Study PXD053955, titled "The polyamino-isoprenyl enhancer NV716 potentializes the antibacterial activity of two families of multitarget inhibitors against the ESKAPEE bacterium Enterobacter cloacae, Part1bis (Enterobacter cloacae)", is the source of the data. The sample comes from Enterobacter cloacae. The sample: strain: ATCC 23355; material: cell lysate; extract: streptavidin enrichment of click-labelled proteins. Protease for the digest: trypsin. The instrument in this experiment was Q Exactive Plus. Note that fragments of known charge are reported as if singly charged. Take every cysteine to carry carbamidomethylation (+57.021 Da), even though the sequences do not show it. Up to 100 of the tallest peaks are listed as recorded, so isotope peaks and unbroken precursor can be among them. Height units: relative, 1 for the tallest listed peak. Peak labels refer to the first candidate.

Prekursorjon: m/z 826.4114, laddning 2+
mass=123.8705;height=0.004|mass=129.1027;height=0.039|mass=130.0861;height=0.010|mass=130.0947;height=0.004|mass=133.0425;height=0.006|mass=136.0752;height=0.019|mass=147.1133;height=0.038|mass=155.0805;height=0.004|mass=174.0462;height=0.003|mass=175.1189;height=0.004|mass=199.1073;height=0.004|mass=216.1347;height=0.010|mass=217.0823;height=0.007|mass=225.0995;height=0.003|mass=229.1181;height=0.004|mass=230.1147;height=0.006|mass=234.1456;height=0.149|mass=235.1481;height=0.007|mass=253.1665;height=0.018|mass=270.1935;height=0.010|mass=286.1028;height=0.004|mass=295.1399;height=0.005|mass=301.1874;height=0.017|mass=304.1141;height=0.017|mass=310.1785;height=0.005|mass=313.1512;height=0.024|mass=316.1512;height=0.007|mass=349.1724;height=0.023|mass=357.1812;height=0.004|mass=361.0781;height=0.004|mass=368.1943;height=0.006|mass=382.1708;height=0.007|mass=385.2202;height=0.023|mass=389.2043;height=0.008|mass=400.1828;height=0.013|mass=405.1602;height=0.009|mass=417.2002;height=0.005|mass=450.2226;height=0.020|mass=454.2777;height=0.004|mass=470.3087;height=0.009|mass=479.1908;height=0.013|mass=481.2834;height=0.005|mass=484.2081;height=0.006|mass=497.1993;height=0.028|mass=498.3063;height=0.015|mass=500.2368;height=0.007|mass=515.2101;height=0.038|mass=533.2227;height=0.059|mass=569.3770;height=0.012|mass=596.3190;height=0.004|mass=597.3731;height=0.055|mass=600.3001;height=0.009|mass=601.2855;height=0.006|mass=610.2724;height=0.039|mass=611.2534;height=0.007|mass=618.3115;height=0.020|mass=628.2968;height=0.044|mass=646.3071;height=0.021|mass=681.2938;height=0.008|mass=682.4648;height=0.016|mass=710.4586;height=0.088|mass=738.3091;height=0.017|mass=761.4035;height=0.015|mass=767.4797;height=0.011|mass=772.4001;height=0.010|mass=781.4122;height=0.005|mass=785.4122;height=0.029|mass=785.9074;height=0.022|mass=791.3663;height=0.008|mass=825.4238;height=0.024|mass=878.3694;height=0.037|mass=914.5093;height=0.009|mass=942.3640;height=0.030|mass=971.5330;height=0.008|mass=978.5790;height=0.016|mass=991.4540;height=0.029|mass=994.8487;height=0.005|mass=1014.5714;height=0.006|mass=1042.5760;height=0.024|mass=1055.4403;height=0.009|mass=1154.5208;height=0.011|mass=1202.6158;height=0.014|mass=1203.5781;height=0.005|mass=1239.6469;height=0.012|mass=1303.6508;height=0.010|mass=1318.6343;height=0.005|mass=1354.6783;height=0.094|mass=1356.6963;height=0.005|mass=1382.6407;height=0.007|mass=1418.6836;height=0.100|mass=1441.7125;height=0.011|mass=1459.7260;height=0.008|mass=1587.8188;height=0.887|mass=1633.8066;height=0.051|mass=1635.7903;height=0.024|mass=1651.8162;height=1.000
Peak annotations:
* 147.1133 = y1
* 234.1456 = y2
* 349.1724 = y3
* 450.2226 = y4
* 681.2938 = y6
* 738.3091 = y7
* 942.3640 = y9
* 1154.5208 = y11
* 1382.6407 = y13
* 270.1935 = b2
* 385.2202 = b3
* 498.3063 = b4
* 597.3731 = b5
* 710.4586 = b6
* 767.4797 = b7
* 914.5093 = b8
* 971.5330 = b9
* 1042.5760 = b10
* 1202.6158 = b11
* 1303.6508 = b12
* 1418.6836 = b13
* 129.1027 = y1-H2O
* 130.0861 = y1-NH3
* 216.1347 = y2-H2O
* 878.3694 = y9-CH4SO
* 991.4540 = y10-CH4SO
* 1318.6343 = y13-CH4SO
* 253.1665 = b2-NH3
* 368.1943 = b3-NH3
* 481.2834 = b4-NH3
* 978.5790 = b10-CH4SO
* 1239.6469 = b12-CH4SO
* 1354.6783 = b13-CH4SO
* 1441.7125 = b14-CH4SO
* 470.3087 = a4
* 569.3770 = a5
* 682.4648 = a6
* 1651.8162 = prec
* 286.1028 = internal TDS-H2O
* 304.1141 = internal TDS
* 133.0425 = imm C(cam)
* 235.1481 = y2 M+1
Putative peptide: LRDIVIGM(ox)GACTDSK
Match probability: 99%
Molecular formula: C67H118N20O24S2 | Precursor error: +0.8 ppm | Share of listed intensity explained: 56% | Bond coverage: 13 of 14